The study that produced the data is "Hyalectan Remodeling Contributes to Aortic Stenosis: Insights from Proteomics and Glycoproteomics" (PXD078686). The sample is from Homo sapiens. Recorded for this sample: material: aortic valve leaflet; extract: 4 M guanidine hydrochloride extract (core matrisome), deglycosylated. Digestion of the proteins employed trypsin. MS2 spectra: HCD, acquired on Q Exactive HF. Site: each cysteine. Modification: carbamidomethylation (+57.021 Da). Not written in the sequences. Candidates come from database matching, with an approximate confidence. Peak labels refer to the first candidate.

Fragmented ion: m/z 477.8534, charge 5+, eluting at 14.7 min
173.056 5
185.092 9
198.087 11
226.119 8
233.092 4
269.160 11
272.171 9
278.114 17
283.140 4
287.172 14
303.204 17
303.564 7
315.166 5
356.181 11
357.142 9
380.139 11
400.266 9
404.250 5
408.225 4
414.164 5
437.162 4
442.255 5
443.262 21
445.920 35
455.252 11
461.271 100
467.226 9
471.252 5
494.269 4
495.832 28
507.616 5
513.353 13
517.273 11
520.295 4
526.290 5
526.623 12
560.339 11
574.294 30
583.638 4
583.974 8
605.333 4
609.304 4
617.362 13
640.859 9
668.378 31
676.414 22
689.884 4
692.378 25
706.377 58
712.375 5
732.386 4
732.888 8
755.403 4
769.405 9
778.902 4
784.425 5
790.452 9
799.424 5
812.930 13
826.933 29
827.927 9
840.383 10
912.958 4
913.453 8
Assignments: 303.20 = y3 +GVK; 404.25 = y4 +T; 461.27 = y5 +G; 560.34 = y6 +V; 617.36 = y7 +G; 732.39 = y8 +N[Deamidated]; 520.30 = b9++; 640.86 = b12++ +PSG; 706.38 = b13++ +M; 471.25 = b13+++; 826.93 = b16++ +PSG; 912.96 = b18++ +N[Deamidated]G; 443.26 = y5-H2O; 185.09 = b2-H2O; 315.17 = GVGT internal; 357.14 = PSGN[Deamidated] internal; 414.16 = PSGN[Deamidated]G internal; 913.45 = b18++ M+1
Possible identities:
* TTTRPTRPKPSGMPSGN[Deamidated]GVGTGVK with an M+1 precursor	very likely, 90%
Calculated mass: 2383.2278 Da | Order taken from the database: T1-K9, P10-G12, P14-G16, G22-K24